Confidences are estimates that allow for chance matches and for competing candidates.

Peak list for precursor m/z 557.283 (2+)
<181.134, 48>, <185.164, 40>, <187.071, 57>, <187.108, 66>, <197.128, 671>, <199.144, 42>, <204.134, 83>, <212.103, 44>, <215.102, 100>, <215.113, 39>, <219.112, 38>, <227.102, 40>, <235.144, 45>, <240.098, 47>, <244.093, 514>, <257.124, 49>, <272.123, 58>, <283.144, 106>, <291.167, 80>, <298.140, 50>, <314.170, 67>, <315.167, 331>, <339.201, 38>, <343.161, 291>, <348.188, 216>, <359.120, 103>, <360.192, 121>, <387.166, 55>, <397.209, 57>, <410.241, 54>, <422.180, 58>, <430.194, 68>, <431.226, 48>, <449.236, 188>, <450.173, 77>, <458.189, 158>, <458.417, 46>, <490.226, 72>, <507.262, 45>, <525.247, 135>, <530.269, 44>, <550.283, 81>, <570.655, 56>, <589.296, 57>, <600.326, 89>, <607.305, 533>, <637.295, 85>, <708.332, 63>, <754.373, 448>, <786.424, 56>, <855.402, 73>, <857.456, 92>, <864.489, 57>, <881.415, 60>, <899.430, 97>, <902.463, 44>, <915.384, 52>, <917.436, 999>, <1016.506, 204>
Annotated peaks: 187.108 [y2-NH3], 197.128 [b2], 204.134 [y2], 291.167 [y3], 348.188 [y4], 360.192 [b3], 431.226 [y5-H2O], 449.236 [y5], 507.262 [b4], 550.283 [y6], 589.296 [y7-H2O], 607.305 [y7], 754.373 [y8], 899.430 [y9-H2O], 917.436 [y9], 1016.506 [y10]
Peptide call: PVYFGTTGSGK
ID confidence: secure, 99%
PTMs: none | Elemental formula: C51H76N12O16 | Theoretical neutral mass: 1112.5502 Da | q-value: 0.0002 | Organism: Chlorobaculum tepidum | Neutral mass: 1112.551 Da

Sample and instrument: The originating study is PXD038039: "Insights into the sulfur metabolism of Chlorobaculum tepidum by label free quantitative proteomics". This one is from Chlorobaculum tepidum TLS. Recorded for this sample: material: whole cell lysate; time: 20 hours post incubation. The digestion used trypsin. Acquired with HCD fragmentation.